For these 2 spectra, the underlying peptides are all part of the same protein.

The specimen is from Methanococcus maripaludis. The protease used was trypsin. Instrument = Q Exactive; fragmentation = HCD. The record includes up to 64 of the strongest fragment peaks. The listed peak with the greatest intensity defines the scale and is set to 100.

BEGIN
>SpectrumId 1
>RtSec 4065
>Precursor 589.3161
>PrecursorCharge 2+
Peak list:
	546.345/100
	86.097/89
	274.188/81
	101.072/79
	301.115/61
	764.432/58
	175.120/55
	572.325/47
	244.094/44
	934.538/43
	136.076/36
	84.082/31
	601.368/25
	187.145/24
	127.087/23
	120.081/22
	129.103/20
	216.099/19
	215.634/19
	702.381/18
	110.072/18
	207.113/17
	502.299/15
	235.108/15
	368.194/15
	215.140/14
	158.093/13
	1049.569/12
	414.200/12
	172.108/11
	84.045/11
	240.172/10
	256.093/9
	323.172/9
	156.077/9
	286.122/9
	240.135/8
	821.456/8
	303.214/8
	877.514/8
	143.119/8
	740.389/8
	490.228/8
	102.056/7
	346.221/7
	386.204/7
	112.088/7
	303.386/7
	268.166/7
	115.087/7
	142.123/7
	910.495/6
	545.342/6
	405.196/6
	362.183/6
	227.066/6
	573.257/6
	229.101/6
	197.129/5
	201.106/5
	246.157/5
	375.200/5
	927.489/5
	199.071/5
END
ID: [Carbamidomethyl]-ADGLYVLDVR
Confidence: 85%
Next best: other (15%)
Explained peaks:
imm L/I	86.097
a(1)+	101.072
imm R-NH3	112.088
imm Y	136.076
y(1)-NH3+	158.093
y(1)+	175.120
a(2)+	216.099
b(2)+	244.094
y(2)+	274.188
b(3)+	301.115
a(4)+	386.204
b(4)+	414.200
y(4)+	502.299
y(5)+	601.368
y(6)+	764.432
y(7)+	877.514
y(8)+	934.538
y(9)+	1049.569

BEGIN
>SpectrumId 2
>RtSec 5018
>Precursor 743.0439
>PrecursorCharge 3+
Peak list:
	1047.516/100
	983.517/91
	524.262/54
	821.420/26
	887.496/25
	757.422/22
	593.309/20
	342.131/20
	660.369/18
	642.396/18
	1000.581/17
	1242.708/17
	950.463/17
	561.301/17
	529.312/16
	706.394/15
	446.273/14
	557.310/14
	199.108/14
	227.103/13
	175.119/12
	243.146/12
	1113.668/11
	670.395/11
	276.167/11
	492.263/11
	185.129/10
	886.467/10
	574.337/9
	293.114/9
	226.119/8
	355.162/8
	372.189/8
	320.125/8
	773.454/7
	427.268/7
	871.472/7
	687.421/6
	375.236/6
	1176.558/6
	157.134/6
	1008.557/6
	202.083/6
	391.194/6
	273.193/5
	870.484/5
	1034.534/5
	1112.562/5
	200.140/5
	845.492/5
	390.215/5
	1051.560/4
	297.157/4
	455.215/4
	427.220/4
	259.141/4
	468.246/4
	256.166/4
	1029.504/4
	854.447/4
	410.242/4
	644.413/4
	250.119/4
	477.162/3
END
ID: LAAK[Carbamyl]FLSNYEPEDIM[Oxidation]AVTR
Confidence: 90%
Explained peaks:
a(2)+	157.134
y(1)+	175.119
b(2)+	185.129
internal-EP-CO	199.108
internal-SN	202.083
internal-EP	227.103
internal-AK[Carbamyl]	243.146
b(3)+	256.166
y(2)-NH3+	259.141
y(2)+	276.167
internal-YE	293.114
y(5)++	297.157
internal-PED	342.131
y(3)+	375.236
internal-AK[Carbamyl]F	390.215
b(4)-NH3+	410.242
b(4)+	427.268
y(4)+	446.273
internal-PEDI	455.215
y(9)-CH4SO++	492.263
y(9)++	524.262
y(5)-CH4SO+	529.312
b(5)-NH3+	557.310
b(5)+	574.337
y(5)+	593.309
y(6)-CH4SO+	642.396
b(6)-NH3+	670.395
b(6)+	687.421
y(6)+	706.394
b(7)-NH3+	757.422
y(7)+	821.420
b(8)-H2O+	870.484
b(8)-NH3+	871.472
y(8)-CH4SO+	886.467
y(8)+	950.463
y(9)-CH4SO+	983.517
y(9)-H2O+	1029.504
b(9)-NH3+	1034.534
y(9)+	1047.516
b(9)+	1051.560
y(10)-CH4SO+	1112.562
y(10)+	1176.558

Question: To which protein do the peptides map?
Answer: Small ribosomal subunit protein uS2 (rps2, Q6LZG2).

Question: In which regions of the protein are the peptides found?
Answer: ADGLYVLDVR (38-47), LAAKFLSNYEPEDIMAVTR (55-73).

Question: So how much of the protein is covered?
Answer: The peptides cover 29 of the 220 residues, i.e. 13%.